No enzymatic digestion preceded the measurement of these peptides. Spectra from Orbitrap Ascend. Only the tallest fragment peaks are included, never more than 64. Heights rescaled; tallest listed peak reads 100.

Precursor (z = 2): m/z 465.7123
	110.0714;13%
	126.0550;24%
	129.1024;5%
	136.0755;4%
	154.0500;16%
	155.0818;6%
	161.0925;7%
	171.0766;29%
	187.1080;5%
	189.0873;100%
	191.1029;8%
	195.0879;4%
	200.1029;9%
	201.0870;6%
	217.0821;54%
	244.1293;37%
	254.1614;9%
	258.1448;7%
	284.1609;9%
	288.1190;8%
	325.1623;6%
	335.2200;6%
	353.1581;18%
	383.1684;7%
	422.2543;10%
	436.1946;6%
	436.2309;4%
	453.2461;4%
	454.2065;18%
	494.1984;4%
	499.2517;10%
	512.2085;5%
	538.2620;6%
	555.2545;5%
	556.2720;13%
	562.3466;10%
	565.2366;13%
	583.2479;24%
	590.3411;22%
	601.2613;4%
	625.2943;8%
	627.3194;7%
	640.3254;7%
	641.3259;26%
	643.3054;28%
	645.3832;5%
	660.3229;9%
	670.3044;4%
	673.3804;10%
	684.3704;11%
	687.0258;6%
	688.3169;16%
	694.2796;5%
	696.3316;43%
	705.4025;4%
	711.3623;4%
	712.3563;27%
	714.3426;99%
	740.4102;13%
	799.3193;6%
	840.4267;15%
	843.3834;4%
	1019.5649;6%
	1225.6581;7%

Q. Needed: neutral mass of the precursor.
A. The calculation (m/z − 1.00728) × 2 returns 929.410 Da.

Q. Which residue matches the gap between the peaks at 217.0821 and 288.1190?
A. The step is 71.0369; alanine (A) has residue mass 71.0371 and matches it.

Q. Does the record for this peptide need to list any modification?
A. Nope.

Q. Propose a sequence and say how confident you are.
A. SEASGHTEI
Confidence: 0.99

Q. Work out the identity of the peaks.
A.
- 499.2517: y4
- 556.2720: y5
- 643.3054: y6
- 714.3426: y7
- 843.3834: y8
- 217.0821: b2
- 288.1190: b3
- 799.3193: b8
- 538.2620: y5-H2O
- 625.2943: y6-H2O
- 696.3316: y7-H2O
- 189.0873: a2
- 195.0879: int. GH
- 201.0870: int. EA
- 353.1581: int. ASGH
- 383.1684: int. SGHT
- 110.0714: imm(H)

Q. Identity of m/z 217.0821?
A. The ion b2 accounts for m/z 217.0821: the first 2 residues (SE), charge 1+.

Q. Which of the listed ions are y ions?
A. y4, y5, y6, y7 and y8.